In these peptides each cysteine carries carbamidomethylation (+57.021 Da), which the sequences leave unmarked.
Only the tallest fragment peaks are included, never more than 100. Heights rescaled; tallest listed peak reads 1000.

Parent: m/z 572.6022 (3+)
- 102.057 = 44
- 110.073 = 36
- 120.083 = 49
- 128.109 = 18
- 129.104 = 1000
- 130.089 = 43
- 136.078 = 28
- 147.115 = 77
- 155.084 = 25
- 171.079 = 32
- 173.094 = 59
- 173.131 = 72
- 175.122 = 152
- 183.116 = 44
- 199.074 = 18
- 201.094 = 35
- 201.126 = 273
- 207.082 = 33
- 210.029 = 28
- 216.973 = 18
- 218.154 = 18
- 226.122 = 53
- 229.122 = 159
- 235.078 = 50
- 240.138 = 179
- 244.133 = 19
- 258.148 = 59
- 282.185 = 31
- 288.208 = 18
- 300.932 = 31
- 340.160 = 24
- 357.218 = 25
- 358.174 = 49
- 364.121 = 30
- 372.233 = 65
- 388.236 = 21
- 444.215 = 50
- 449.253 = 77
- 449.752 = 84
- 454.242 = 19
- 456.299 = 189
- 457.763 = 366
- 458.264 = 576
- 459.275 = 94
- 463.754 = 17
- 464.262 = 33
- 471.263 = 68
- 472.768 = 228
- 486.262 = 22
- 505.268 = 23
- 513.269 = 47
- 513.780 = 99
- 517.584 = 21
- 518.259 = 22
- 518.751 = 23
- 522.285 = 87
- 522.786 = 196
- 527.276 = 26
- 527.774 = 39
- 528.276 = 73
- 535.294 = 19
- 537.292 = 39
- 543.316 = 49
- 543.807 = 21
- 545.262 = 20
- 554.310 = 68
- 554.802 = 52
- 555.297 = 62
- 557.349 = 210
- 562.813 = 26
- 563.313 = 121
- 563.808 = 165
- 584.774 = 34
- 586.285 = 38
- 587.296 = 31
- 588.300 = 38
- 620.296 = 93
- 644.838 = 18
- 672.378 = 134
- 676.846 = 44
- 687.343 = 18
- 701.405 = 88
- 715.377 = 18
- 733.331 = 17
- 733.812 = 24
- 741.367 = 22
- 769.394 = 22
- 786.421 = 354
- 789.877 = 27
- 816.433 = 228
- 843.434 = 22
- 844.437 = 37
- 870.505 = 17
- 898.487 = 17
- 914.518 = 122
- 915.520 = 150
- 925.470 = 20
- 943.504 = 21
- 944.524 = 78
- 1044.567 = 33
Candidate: M[Oxidation]SELADQM[Oxidation]DKYPQK
Reliability: 0.90
PTMs: oxidation on M1 and oxidation on M8 | Elemental formula: C71H114N18O27S2 | Calculated mass: 1714.7542 Da | Mass error: +17.8 ppm | Share of listed intensity explained: 21% | Bonds covered: 7 of 13 | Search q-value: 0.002 | Protein match: Phosphoglucosamine mutase (glmM, A0A1D2JTH2) | Position in protein: 361-374 | Protein's organism: Brochothrix thermosphacta
What each peak is: 102.057 (imm(E)) | 129.104 (y1-H2O+) | 130.089 (y1-NH3+) | 136.078 (imm(Y)) | 147.115 (y1+) | 171.079 (b2-CH4SO+) | 207.082 (a2+) | 235.078 (b2+) | 258.148 (y2-NH3+) | 364.121 (b3+) | 372.233 (y3+) | 518.751 (y8-NH3++) | 535.294 (y4+) | 584.774 (y9++) | 620.296 (y10++) | 741.367 (y12++)

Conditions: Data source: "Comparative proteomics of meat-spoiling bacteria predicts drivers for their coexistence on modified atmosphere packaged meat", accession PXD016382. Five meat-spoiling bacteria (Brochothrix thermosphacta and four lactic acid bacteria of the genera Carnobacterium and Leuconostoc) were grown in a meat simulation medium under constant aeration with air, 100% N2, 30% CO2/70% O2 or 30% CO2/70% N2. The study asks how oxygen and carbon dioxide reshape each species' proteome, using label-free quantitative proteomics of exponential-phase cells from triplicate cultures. Conditions of this sample: material: bacterial cells; medium: meat simulation medium; time: exponential growth phase. The enzyme used for digestion was trypsin. The instrument in this experiment was Q Exactive HF-X; ions were fragmented by HCD.